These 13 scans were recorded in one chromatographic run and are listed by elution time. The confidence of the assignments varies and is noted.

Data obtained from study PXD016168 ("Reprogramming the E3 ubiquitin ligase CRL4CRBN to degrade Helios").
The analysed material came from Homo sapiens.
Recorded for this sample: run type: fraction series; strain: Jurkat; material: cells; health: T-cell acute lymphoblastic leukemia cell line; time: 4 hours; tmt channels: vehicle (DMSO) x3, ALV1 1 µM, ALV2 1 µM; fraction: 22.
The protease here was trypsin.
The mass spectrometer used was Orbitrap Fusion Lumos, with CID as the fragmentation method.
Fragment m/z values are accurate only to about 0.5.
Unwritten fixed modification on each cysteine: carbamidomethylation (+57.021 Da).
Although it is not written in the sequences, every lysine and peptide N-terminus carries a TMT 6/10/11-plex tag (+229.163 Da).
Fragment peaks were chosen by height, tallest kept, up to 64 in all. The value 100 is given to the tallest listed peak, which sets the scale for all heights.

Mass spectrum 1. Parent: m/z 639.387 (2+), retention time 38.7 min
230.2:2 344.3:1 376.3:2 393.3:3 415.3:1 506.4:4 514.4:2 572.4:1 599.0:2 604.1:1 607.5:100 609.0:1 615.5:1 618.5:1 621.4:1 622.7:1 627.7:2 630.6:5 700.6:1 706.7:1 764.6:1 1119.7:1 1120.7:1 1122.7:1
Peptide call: NAVQM(ox)LK
Conf.: 90%
Formula: C50[13C]8H102N12[15N]2O15S
Monoisotopic mass: 1276.7579 Da
Intensity explained: 8%
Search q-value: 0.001
Source protein: 3'-5' RNA helicase YTHDC2 (YTHDC2, Q9H6S0)
Protein positions: 808-814
Assignments:
  344.3 b1
  376.3 y1
  415.3 b2
  514.4 b3
  630.6 precursor-18^2

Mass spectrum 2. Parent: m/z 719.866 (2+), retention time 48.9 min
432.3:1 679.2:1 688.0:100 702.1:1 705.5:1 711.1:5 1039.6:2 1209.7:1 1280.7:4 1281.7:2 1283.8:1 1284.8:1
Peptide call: LEQM(ox)MEASVR
Conf.: 30%
Next best: LEQMM(ox)EASVR (30%)
Assignments for the leading candidate:
  432.3 y4
  711.1 precursor-18^2

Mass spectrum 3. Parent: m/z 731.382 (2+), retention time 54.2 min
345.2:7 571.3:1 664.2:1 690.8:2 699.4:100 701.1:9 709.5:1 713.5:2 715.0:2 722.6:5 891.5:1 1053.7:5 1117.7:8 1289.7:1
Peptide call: DPEQLM(ox)NTLR
Conf.: 90%
Formula: C58[13C]4H105N16[15N]O21S
Monoisotopic mass: 1460.7496 Da
Intensity explained: 84%
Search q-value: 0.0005
Source protein: DNA-directed RNA polymerase II subunit RPB2 (POLR2B, P30876)
Protein positions: 579-588
Assignments:
  345.2 b1
  571.3 b3
  699.4 b4
  722.6 precursor-18^2
  891.5 y7
  1117.7 y9

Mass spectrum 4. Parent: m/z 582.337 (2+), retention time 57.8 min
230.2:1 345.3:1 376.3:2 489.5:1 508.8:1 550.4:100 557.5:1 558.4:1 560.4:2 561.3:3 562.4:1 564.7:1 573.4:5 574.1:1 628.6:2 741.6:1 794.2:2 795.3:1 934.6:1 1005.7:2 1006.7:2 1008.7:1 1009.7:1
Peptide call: DIVALM(ox)TR
Conf.: 90%
Formula: C47[13C]4H91N12[15N]O15S
Monoisotopic mass: 1162.6583 Da
Intensity explained: 4%
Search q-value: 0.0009
Source protein: DNA topoisomerase 2-beta (TOP2B, Q02880)
Protein positions: 255-262
Assignments:
  573.4 precursor-18^2

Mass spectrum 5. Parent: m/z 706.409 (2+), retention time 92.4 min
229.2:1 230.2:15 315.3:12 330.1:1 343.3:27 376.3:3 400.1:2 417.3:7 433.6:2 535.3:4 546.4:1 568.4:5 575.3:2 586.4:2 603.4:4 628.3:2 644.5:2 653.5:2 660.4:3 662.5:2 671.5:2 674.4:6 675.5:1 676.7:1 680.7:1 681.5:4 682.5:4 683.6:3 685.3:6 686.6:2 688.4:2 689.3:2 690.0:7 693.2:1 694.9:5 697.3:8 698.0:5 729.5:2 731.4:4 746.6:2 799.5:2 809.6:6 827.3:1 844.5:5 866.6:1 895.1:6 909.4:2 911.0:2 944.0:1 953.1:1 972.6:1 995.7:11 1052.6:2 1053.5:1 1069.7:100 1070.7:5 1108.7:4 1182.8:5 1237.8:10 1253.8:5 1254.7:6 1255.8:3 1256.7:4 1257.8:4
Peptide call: LPQLQGEIER
Conf.: 99%
Formula: C59[13C]4H107N16[15N]O19
Monoisotopic mass: 1410.8034 Da
Intensity explained: 62%
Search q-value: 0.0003
Source protein: Nesprin-2 (SYNE2, Q8WXH0)
Protein positions: 4032-4041
Assignments:
  315.3 a1
  343.3 b1
  417.3 y3
  535.3 y9^2
  568.4 b3
  586.4 y5-17
  603.4 y5
  653.5 a4
  681.5 b4
  697.3 precursor-18^2
  731.4 y6
  809.6 b5
  844.5 y7
  866.6 b6
  995.7 b7
  1069.7 y9
  1070.7 y9 13C
  1108.7 b8
  1237.8 b9

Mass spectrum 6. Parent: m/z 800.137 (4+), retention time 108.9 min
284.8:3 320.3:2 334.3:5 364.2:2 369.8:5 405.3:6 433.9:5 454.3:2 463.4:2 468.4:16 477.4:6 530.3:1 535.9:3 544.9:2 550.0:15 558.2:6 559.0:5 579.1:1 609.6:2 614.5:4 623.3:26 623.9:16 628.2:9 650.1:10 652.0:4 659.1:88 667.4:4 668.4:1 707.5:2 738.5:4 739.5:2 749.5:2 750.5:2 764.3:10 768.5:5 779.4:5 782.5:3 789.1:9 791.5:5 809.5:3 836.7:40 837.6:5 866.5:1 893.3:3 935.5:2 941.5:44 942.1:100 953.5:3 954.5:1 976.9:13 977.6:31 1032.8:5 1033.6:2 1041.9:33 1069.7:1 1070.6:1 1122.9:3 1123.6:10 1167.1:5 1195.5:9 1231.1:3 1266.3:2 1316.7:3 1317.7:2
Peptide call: SHNVAAGSYEAPLPPGSFHGDFAYGTYR
Conf.: 99%
Formula: C143[13C]4H206N37[15N]O43
Monoisotopic mass: 3196.5206 Da
Intensity explained: 58%
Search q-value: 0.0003
Source protein: Protein transport protein Sec16A (SEC16A, O15027)
Protein positions: 1382-1409
Assignments:
  284.8 b3^2
  334.3 b4^2
  369.8 b5^2
  405.3 b6^2
  433.9 b7^2
  468.4 b8-18^2
  477.4 b8^2
  550.0 b9-18^2
  623.3 b10^2
  628.2 y17^3
  659.1 y5 or b11^2
  738.5 b5
  739.5 b5 13C
  764.3 b13^2
  809.5 b6
  836.7 y15^2
  893.3 y16^2
  941.5 y17^2
  953.5 b8
  954.5 b8 13C
  976.9 y18^2
  1041.9 y19^2
  1122.9 y20^2
  1195.5 y22^2
  1266.3 y24^2
  1316.7 b11
  1317.7 b11 13C

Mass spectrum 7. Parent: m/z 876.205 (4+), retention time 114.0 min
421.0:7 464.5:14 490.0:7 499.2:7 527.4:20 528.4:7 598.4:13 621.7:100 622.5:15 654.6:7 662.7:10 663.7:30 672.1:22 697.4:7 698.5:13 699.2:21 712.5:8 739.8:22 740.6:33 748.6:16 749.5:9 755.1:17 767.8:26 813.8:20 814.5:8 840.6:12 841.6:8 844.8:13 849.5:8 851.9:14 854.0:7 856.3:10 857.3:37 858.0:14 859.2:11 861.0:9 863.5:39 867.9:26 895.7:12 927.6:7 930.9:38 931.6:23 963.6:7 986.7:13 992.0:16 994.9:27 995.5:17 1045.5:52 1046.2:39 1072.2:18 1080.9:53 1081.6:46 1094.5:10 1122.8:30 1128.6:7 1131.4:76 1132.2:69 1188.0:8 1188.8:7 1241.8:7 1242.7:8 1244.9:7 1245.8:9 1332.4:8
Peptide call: TPVANQSSNLTATQM(ox)SFPVQGVHTVAQTVSR
Conf.: 99%
Formula: C146[13C]4H246N43[15N]O50S
Monoisotopic mass: 3500.7885 Da
Intensity explained: 38%
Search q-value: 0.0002
Source protein: AT-rich interactive domain-containing protein 2 (ARID2, Q68CP9)
Protein positions: 653-683
Assignments:
  464.5 b7^2
  527.4 b3
  528.4 b3 13C
  598.4 b4
  663.7 y18^3
  672.1 b11^2
  712.5 b5
  813.8 y15^2
  840.6 b6
  841.6 b6 13C
  857.3 y16^2
  895.7 b15^2
  927.6 b7
  930.9 y17^2 or y26^3
  994.9 y18^2
  1045.5 y19^2
  1080.9 y20^2
  1128.6 b9
  1131.4 y21^2
  1188.0 y22^2
  1241.8 b10
  1244.9 y23^2

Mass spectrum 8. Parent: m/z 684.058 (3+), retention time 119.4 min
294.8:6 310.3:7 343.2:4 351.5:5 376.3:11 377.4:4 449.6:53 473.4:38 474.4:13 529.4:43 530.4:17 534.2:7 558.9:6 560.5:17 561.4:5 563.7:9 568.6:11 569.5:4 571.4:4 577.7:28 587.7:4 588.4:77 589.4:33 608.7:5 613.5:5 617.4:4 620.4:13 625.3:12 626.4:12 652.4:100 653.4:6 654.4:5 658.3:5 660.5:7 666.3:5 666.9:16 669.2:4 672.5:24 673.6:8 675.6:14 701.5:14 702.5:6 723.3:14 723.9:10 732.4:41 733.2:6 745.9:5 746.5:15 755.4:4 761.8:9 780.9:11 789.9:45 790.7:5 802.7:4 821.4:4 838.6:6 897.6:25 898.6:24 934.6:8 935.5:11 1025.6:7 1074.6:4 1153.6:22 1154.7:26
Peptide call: SVLPPDGNGSPVLPDK
Conf.: 98%
Formula: C86[13C]8H154N20[15N]2O28
Monoisotopic mass: 2049.1512 Da
Intensity explained: 39%
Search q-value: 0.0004
Source protein: ADP-ribosylation factor-like protein 6-interacting protein 6 (ARL6IP6, Q8N6S5)
Protein positions: 71-86
Assignments:
  294.8 y3^2
  376.3 y1
  377.4 y1 13C
  449.6 y6^2
  529.4 b3
  530.4 b3 13C
  571.4 y3-17
  588.4 y3
  589.4 y3 13C
  675.6 b12^2
  701.5 y4
  702.5 y4 13C
  732.4 b13^2
  761.8 y13^2
  838.6 b6
  897.6 y6
  1153.6 b10

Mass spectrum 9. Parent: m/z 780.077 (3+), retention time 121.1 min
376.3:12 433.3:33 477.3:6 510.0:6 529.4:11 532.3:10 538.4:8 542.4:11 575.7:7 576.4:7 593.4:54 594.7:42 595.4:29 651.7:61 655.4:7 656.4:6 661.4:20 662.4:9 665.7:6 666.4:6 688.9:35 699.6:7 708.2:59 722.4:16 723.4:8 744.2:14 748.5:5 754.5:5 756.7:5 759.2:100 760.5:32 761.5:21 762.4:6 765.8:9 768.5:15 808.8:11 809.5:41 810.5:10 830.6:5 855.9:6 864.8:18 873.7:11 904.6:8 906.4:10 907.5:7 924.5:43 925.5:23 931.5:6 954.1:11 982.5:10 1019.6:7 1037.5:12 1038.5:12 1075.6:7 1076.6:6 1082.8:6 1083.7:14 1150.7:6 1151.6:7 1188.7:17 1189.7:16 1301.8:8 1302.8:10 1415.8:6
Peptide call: TCAVVGNSGILLDSECGK
Conf.: 99%
Formula: C92[13C]8H170N24[15N]2O33S2
Monoisotopic mass: 2337.2074 Da
Intensity explained: 60%
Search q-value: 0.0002
Source protein: CMP-N-acetylneuraminate-poly-alpha-2,8-sialyltransferase (ST8SIA4, Q92187)
Protein positions: 141-158
Assignments:
  376.3 y1
  433.3 y2
  529.4 b9-18^2
  538.4 b9^2
  593.4 y3
  594.7 b10^2
  651.7 b11^2
  661.4 b4
  662.4 b4 13C
  708.2 b12^2
  722.4 y4
  723.4 y4 13C
  756.7 b13-18^2
  760.5 b5
  765.8 b13^2
  808.8 b14^2
  809.5 y5
  810.5 y5 13C
  830.6 y14-18^2
  873.7 b15^2
  906.4 y6-18
  924.5 y6
  925.5 y6 13C
  931.5 b7
  1019.6 y7-18
  1037.5 y7
  1075.6 b9
  1150.7 y8
  1188.7 b10
  1189.7 b10 13C
  1301.8 b11
  1302.8 y10-18

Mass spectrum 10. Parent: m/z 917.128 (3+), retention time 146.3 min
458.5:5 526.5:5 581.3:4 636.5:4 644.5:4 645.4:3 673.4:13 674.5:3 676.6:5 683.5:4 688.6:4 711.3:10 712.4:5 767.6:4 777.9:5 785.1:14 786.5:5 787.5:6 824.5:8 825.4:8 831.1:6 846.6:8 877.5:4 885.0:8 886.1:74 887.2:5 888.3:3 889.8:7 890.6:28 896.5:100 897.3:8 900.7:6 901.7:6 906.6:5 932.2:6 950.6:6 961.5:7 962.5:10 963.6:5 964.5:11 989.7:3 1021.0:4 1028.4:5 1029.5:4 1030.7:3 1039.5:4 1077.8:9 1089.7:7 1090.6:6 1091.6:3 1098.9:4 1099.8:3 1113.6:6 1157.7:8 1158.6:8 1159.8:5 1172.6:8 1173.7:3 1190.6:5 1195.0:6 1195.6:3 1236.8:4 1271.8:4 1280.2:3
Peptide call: SQLDLELEIENM(ox)GAHLNAYTSR
Conf.: 90%
Formula: C114[13C]4H190N31[15N]O41S
Monoisotopic mass: 2748.3591 Da
Intensity explained: 25%
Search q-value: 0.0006
Source protein: Mitochondrial-processing peptidase subunit beta (PMPCB, O75439)
Protein positions: 115-136
Assignments:
  673.4 b4
  674.5 b4 13C
  711.3 y6
  712.4 y6 13C
  786.5 b5
  824.5 y7
  886.1 b14-18^2
  961.5 y8
  1089.7 y10
  1157.7 b8

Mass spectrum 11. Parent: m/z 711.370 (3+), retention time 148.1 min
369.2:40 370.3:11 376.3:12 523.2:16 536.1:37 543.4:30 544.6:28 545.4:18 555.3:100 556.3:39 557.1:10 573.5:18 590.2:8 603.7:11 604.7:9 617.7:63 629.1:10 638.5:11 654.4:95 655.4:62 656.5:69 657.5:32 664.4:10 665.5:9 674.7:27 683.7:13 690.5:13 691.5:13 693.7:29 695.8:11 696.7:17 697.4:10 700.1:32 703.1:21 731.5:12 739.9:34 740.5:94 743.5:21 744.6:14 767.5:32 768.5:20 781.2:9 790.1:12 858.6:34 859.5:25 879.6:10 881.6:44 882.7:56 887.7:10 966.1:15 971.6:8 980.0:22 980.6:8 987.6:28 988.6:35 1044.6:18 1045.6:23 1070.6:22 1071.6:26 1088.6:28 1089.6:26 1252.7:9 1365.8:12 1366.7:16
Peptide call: EALISDETYNIVWGHR
Conf.: 99%
Formula: C93[13C]4H147N24[15N]O29
Monoisotopic mass: 2131.0901 Da
Intensity explained: 56%
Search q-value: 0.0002
Source protein: DGAT1/2-independent enzyme synthesizing storage lipids (TMEM68, Q96MH6)
Protein positions: 202-217
Assignments:
  369.2 y3
  370.3 y3 13C
  523.2 y8^2
  536.1 b8-18^2
  543.4 b3
  555.3 y4
  556.3 y4 13C
  573.5 y9^2
  617.7 b9-18^2
  654.4 y5
  656.5 b4
  657.5 b4 13C
  683.7 b10^2
  739.9 b11^2
  743.5 b5
  767.5 y6
  768.5 y6 13C
  858.6 b6
  881.6 y7
  882.7 b13^2
  887.7 y15^2
  987.6 b7
  1044.6 y8
  1070.6 b8-18
  1088.6 b8
  1365.8 b10

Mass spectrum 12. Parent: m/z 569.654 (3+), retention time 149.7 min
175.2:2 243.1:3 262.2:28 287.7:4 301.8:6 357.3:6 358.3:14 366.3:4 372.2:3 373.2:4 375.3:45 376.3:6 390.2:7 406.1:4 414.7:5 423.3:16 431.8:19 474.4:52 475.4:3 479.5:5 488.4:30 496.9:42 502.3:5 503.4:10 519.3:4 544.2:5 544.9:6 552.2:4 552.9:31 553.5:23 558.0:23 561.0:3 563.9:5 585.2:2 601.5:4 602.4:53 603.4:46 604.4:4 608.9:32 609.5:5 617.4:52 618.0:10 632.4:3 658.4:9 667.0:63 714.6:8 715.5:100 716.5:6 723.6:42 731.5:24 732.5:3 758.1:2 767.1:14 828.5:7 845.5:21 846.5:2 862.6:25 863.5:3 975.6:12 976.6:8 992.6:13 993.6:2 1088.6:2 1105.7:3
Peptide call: CLVIFNQEVISR
Conf.: 99%
Formula: C73[13C]4H128N19[15N]O21S
Monoisotopic mass: 1705.9388 Da
Intensity explained: 74%
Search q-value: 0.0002
Source protein: Paired amphipathic helix protein Sin3a (SIN3A, Q96ST3)
Protein positions: 486-497
Assignments:
  175.2 y1
  262.2 y2
  358.3 y3-17 or b4^2
  366.3 y6^2
  375.3 y3
  376.3 y3 13C
  390.2 b1
  423.3 y7^2
  431.8 b5^2
  474.4 y4
  496.9 y8^2
  503.4 b2
  552.9 b7^2
  553.5 y9^2
  602.4 b3
  617.4 b8^2
  667.0 b9^2
  715.5 b4
  716.5 b4 13C
  723.6 b10^2
  731.5 y6
  732.5 y6 13C
  767.1 b11^2
  828.5 y7-17
  845.5 y7
  846.5 y7 13C
  862.6 b5
  863.5 b5 13C
  975.6 y8-17
  992.6 y8
  993.6 y8 13C
  1105.7 y9

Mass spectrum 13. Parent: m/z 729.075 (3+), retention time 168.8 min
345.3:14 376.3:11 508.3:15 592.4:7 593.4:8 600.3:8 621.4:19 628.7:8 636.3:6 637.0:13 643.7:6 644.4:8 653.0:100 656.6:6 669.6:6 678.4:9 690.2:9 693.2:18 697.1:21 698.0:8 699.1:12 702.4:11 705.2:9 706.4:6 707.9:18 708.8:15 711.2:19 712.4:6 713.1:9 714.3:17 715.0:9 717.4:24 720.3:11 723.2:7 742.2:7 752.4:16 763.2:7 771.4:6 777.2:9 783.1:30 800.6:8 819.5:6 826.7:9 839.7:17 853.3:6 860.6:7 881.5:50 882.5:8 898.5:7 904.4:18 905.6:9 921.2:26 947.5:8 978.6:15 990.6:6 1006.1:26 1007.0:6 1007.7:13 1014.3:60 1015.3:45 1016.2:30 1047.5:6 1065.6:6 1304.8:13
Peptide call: DYIMEPSIFNTLKR
Conf.: 99%
Formula: C94[13C]8H163N21[15N]2O27S
Monoisotopic mass: 2184.2019 Da
Intensity explained: 46%
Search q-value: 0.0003
Source protein: Negative elongation factor C/D (NELFCD, Q8IXH7)
Protein positions: 55-68
Assignments:
  345.3 b1
  508.3 b2
  593.4 a3
  621.4 b3
  653.0 y9^2
  717.4 y10^2
  720.3 b10^2
  723.2 precursor-18^3
  752.4 b4
  783.1 y11^2
  839.7 y12^2
  860.6 y5
  881.5 b5
  882.5 b5 13C
  921.2 y13^2
  978.6 b6
  990.6 y6-17
  1006.1 b13^2
  1007.7 y6
  1047.5 b7-18
  1065.6 b7
  1304.8 y9